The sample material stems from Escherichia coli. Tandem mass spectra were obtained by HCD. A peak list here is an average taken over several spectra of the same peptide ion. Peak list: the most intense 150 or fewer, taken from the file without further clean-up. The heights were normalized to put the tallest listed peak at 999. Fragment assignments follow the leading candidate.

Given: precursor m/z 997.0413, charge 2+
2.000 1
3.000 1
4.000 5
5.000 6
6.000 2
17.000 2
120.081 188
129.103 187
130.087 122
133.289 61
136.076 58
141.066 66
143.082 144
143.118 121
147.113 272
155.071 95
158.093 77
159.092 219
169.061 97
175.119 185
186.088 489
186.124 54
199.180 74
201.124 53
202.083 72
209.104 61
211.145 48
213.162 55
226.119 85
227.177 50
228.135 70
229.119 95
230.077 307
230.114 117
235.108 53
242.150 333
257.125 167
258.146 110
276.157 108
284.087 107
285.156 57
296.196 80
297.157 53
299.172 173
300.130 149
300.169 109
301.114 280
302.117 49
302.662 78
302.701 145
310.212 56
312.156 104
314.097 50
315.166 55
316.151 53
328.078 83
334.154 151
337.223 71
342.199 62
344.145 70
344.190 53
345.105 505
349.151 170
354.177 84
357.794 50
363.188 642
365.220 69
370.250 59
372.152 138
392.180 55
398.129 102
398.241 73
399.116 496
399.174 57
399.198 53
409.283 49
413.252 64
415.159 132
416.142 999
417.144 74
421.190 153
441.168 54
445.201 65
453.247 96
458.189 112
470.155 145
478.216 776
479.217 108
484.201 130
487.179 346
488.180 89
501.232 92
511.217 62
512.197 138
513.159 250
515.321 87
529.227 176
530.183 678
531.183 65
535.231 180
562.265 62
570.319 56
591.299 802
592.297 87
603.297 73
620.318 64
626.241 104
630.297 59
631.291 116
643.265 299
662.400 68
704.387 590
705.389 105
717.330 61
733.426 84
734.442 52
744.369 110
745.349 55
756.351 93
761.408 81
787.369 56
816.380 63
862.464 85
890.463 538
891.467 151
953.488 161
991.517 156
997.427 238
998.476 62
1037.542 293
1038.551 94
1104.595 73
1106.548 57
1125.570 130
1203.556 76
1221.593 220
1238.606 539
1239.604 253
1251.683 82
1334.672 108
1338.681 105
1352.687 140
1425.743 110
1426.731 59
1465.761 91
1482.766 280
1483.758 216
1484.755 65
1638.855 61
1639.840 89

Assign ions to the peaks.
F immonium: 120.081
a2: 143.118
y1-NH3: 158.093
y1: 175.119
b3: 242.150
b4-H2O: 337.223
y5: 515.321
y6: 662.400
y13-H2O(2+): 704.387
y7: 733.426
y8: 862.464
y9: 991.517
y10: 1104.595
y11: 1251.683
y12: 1338.681
y13: 1425.743
y13 13C: 1426.731
y14-NH3: 1465.761
y14: 1482.766
y14 13C: 1483.758
y14 13C2: 1484.755
y16: 1638.855
y16 13C: 1639.840

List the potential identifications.
GIALGVGSSFLEEAFGGLIR
Estimated probability: 99%
Competing matches: none